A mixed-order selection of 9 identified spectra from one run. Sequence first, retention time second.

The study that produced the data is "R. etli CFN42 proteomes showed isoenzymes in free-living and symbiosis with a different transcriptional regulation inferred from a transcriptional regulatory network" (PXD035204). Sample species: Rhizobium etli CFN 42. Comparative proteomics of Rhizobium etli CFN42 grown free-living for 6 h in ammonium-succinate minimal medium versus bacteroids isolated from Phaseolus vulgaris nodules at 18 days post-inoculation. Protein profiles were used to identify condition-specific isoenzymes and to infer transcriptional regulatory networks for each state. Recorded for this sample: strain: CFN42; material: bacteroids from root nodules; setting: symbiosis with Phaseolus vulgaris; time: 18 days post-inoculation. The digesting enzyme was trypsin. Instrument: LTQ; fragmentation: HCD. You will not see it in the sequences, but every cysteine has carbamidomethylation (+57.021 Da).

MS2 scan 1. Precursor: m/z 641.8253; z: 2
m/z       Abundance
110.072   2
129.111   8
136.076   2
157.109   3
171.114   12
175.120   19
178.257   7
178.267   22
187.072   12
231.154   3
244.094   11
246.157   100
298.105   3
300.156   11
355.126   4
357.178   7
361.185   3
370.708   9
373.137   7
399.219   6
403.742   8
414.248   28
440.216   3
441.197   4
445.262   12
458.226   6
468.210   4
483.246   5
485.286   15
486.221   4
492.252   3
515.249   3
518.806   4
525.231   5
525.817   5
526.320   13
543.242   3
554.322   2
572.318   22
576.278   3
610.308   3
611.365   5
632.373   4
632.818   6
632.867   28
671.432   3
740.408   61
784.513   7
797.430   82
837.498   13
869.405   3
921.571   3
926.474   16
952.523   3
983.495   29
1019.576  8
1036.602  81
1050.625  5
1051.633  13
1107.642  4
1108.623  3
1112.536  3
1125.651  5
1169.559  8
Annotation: 175.12 [y1]; 246.16 [y2]; 414.25 [y4]; 485.29 [y5]; 572.32 [y6]; 740.41 [y8]; 370.71 [y8++]; 797.43 [y9]; 399.22 [y9++]; 926.47 [y10]; 983.50 [y11]; 492.25 [y11++]; 1112.54 [y12]; 1169.56 [y13]; 171.11 [b2]; 300.16 [b3]; 357.18 [b4]; 486.22 [b5]; 543.24 [b6]; 869.41 [b10]; 157.11 [y1-H2O]; 483.25 [y11-H2O++]; 576.28 [y13-H2O++]; 468.21 [b5-H2O]; 525.23 [b6-H2O]; 458.23 [a5]; 515.25 [a6]; 632.82 [parent-H2O++]; 187.07 [internal GE]; 244.09 [internal GEG]; 373.14 [internal GEGE]
Candidate sequences:
1) LGEGEGPASAPAAR [firm]
Elution time: 47.5 minutes

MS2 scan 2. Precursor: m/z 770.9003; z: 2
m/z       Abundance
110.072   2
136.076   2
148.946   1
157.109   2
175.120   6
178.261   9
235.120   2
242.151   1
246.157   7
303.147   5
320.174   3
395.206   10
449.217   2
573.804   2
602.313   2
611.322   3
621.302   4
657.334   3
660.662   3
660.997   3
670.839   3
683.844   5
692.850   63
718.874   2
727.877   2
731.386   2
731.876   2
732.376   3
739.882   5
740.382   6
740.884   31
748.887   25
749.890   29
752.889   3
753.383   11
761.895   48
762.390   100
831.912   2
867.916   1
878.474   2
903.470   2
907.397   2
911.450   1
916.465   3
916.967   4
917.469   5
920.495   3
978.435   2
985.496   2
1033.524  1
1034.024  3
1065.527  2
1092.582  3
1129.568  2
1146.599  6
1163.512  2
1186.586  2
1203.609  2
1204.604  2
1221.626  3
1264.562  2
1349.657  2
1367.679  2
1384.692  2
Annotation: 175.12 [y1]; 395.21 [y3]; 621.30 [y5]; 1092.58 [y9]; 1221.63 [y10]; 611.32 [y10++]; 320.17 [b2]; 449.22 [b3]; 920.50 [b7]; 1146.60 [b9]; 573.80 [b9++]; 1203.61 [b10]; 602.31 [b10++]; 683.84 [b11++]; 157.11 [y1-H2O]; 1204.60 [y10-NH3]; 303.15 [b2-NH3]; 903.47 [b7-NH3]; 1129.57 [b9-NH3]; 1186.59 [b10-NH3]; 1349.66 [b11-NH3]; 761.90 [parent-H2O++]; 762.39 [parent-NH3++]; 136.08 [imm(Y)]
Candidate sequences:
1) YRETITRPEGYR [firm]
Elution time: 41.9 minutes

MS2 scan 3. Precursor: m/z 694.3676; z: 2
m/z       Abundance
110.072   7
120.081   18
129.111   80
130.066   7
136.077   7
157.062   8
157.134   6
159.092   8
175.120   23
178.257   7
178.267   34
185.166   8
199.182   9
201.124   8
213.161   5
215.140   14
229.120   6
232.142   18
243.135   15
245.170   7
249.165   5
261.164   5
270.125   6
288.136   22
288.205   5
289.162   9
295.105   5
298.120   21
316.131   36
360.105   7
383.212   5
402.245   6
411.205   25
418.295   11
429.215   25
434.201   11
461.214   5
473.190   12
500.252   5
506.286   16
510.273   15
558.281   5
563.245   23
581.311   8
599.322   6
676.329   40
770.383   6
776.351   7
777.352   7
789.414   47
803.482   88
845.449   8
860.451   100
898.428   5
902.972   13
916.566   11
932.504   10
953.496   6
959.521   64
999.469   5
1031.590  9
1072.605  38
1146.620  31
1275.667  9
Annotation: 175.12 [y1]; 232.14 [y2]; 434.20 [y4]; 563.25 [y5]; 676.33 [y6]; 789.41 [y7]; 860.45 [y8]; 959.52 [y9]; 1072.61 [y10]; 316.13 [b2]; 429.22 [b3]; 599.32 [b5]; 298.12 [b2-H2O]; 411.21 [b3-H2O]; 510.27 [b4-H2O]; 581.31 [b5-H2O]; 288.14 [a2]; 185.17 [internal LV-CO]; 213.16 [internal LV]; 159.09 [imm(W)]
Candidate sequences:
1) EWLVALIESDGR [firm]
Likely interfering peptide: IEDDLPFLSALR, 2+, precursor 694.88. Ions: 243.14 [b2]; 288.21 [y2]; 473.19 [b4]; 803.48 [y7]; 916.57 [y8]; 1031.59 [y9]; 1146.62 [y10]; 1275.67 [y11]
Elution time: 169.9 minutes

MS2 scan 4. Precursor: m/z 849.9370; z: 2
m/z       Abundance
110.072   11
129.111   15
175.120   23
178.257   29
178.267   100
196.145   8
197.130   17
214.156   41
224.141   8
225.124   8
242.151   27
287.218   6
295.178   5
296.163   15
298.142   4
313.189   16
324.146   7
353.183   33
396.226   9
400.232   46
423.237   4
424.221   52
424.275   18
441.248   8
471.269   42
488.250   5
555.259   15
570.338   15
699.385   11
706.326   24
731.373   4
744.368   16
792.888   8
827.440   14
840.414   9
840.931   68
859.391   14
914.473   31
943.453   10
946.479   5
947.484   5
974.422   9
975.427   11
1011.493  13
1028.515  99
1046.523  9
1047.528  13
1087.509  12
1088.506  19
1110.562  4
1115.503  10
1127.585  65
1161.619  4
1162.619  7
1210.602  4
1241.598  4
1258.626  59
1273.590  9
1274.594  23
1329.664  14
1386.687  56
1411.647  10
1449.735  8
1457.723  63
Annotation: 175.12 [y1]; 400.23 [y3]; 471.27 [y4]; 570.34 [y5]; 699.39 [y6]; 827.44 [y7]; 914.47 [y8]; 1028.52 [y9]; 1127.59 [y10]; 1258.63 [y11]; 1329.66 [y12]; 1386.69 [y13]; 1457.72 [y14]; 242.15 [b2]; 313.19 [b3]; 441.25 [b5]; 1011.49 [y9-NH3]; 1110.56 [y10-NH3]; 1241.60 [y11-NH3]; 224.14 [b2-H2O]; 225.12 [b2-NH3]; 295.18 [b3-H2O]; 296.16 [b3-NH3]; 353.18 [b4-NH3]; 423.24 [b5-H2O]; 424.22 [b5-NH3]; 555.26 [b6-NH3]; 1210.60 [b12-H2O]; 214.16 [a2]; 840.93 [parent-H2O++]; 396.23 [internal VAPQ]
Candidate sequences:
1) QLAGAMVNSQEVAPQR [firm]
Elution time: 82.1 minutes

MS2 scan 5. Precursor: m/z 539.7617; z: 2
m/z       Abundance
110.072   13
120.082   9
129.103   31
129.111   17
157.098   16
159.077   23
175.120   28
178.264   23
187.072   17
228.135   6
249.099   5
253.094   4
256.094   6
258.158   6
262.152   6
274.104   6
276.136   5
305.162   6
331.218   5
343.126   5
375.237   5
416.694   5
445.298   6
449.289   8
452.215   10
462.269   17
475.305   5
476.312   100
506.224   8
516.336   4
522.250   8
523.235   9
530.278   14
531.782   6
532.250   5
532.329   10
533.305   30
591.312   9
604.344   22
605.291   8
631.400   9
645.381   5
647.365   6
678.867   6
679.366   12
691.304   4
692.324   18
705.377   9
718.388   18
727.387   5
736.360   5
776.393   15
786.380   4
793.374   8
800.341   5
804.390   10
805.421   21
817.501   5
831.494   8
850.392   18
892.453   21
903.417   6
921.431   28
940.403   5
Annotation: 175.12 [y1]; 262.15 [y2]; 375.24 [y3]; 462.27 [y4]; 533.31 [y5]; 604.34 [y6]; 718.39 [y7]; 805.42 [y8]; 892.45 [y9]; 187.07 [b2]; 274.10 [b3]; 256.09 [b3-H2O]; 343.13 [b4-H2O]; 800.34 [b9-NH3]; 159.08 [a2]
Candidate sequences:
1) DASSNAASLSR [firm]
Likely interfering peptide: GVAGTSVDTDR, 2+, precursor 539.26. Ions: 157.10 [b2]; 228.14 [b3]; 506.22 [y4]; 605.29 [y5]; 692.32 [y6]; 793.37 [y7]; 850.39 [y8]; 921.43 [y9]
Elution time: 37.6 minutes

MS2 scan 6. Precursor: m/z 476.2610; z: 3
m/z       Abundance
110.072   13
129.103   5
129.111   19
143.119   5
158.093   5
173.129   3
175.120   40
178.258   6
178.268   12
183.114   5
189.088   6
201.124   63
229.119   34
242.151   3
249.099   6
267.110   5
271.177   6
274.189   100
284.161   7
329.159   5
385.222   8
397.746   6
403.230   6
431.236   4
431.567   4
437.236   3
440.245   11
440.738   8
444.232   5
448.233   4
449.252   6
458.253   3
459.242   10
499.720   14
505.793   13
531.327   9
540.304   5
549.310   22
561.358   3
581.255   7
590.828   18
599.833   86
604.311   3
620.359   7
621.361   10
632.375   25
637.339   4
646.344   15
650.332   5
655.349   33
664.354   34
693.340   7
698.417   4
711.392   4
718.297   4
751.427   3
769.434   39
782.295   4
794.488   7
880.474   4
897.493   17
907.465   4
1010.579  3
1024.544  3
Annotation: 175.12 [y1]; 274.19 [y2]; 403.23 [y3]; 531.33 [y4]; 632.38 [y5]; 769.43 [y6]; 385.22 [y6++]; 897.49 [y7]; 449.25 [y7++]; 1010.58 [y8]; 505.79 [y8++]; 549.31 [y9++]; 599.83 [y10++]; 664.35 [y11++]; 229.12 [b2]; 1024.54 [b9]; 158.09 [y1-NH3]; 751.43 [y6-H2O]; 880.47 [y7-NH3]; 440.25 [y7-H2O++]; 440.74 [y7-NH3++]; 540.30 [y9-H2O++]; 590.83 [y10-H2O++]; 655.35 [y11-H2O++]; 201.12 [a2]; 189.09 [internal TS]; 242.15 [internal LQ]; 110.07 [imm(H)]
Candidate sequences:
1) VETSLQHTKEVR [firm]
Elution time: 31.0 minutes

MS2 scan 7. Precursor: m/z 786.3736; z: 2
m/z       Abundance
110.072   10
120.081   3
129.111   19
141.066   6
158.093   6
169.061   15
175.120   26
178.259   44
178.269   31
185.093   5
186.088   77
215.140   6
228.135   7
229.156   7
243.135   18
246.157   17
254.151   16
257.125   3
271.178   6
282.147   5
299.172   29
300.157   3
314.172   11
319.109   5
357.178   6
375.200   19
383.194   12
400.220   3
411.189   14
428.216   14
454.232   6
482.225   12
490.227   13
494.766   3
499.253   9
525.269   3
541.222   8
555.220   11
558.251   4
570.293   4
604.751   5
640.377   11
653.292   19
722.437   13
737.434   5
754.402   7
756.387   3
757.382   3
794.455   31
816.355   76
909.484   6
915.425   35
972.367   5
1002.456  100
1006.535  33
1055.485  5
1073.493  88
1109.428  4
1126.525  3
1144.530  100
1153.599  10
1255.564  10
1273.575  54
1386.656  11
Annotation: 175.12 [y1]; 246.16 [y2]; 375.20 [y3]; 490.23 [y4]; 653.29 [y5]; 816.36 [y6]; 915.43 [y7]; 1002.46 [y8]; 1073.49 [y9]; 1144.53 [y10]; 1273.58 [y11]; 1386.66 [y12]; 186.09 [b2]; 299.17 [b3]; 428.22 [b4]; 499.25 [b5]; 570.29 [b6]; 756.39 [b8]; 1055.49 [y9-H2O]; 1126.53 [y10-H2O]; 1255.56 [y11-H2O]; 169.06 [b2-NH3]; 282.15 [b3-NH3]; 411.19 [b4-NH3]; 482.23 [b5-NH3]; 158.09 [a2]; 271.18 [a3]; 400.22 [a4]; 215.14 [internal LE-CO]; 228.14 [internal NL]; 243.14 [internal LE]; 314.17 [internal LEA]; 357.18 [internal NLE]
Candidate sequences:
1) ANLEAASVYYDEAR [firm]
Elution time: 99.7 minutes

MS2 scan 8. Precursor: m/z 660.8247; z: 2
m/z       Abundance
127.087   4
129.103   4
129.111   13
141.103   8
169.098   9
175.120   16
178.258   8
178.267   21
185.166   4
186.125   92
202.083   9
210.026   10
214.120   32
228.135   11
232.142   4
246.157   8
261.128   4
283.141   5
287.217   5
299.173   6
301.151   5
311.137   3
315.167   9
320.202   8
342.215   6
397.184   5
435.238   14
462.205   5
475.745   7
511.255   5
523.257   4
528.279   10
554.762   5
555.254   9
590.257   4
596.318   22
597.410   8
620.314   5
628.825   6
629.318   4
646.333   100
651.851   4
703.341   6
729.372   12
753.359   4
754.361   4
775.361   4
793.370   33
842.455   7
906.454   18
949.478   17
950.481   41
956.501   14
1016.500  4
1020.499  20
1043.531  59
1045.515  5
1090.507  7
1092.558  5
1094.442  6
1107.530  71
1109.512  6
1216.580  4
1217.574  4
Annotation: 175.12 [y1]; 435.24 [y3]; 646.33 [y5]; 793.37 [y6]; 397.18 [y6++]; 906.45 [y7]; 1020.50 [y8]; 1107.53 [y9]; 214.12 [b2]; 301.15 [b3]; 528.28 [b5]; 729.37 [y6-CH4SO]; 842.46 [y7-CH4SO]; 956.50 [y8-CH4SO]; 1043.53 [y9-CH4SO]; 1090.51 [y9-NH3]; 283.14 [b3-H2O]; 511.26 [b5-NH3]; 754.36 [b7-H2O]; 186.13 [a2]; 628.83 [parent-CH4SO++]; 202.08 [internal SN]; 228.14 [internal NL]; 261.13 [internal LM(+15.99)]; 315.17 [internal SNL]; 462.21 [internal SNLM(+15.99)]
Candidate sequences:
1) NVSNLM(+15.99)PNPYR [firm]
Elution time: 66.0 minutes

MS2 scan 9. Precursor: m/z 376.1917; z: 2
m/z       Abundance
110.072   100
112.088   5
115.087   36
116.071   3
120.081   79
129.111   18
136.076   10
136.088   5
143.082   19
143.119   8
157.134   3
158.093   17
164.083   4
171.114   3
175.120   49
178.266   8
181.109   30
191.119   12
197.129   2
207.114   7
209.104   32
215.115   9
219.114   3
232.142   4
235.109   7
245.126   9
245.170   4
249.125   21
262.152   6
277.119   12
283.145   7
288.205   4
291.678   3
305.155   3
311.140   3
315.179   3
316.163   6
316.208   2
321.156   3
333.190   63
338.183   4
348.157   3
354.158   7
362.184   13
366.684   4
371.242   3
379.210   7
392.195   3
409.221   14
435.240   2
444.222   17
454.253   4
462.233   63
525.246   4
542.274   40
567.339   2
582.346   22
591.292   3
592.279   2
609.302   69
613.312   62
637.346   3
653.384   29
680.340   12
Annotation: 175.12 [y1]; 262.15 [y2]; 333.19 [y3]; 462.23 [y4]; 609.30 [y5]; 305.16 [y5++]; 680.34 [y6]; 143.08 [b2]; 158.09 [y1-NH3]; 245.13 [y2-NH3]; 315.18 [y3-H2O]; 316.16 [y3-NH3]; 444.22 [y4-H2O]; 591.29 [y5-H2O]; 592.28 [y5-NH3]; 115.09 [a2]; 191.12 [internal AF-CO]; 219.11 [internal AF]; 249.13 [internal FE-CO]; 277.12 [internal FE]; 348.16 [internal AFE]; 112.09 [imm(R-NH3)]; 120.08 [imm(F)]
Candidate sequences:
1) AAFEASR [firm]
Elution time: 32.9 minutes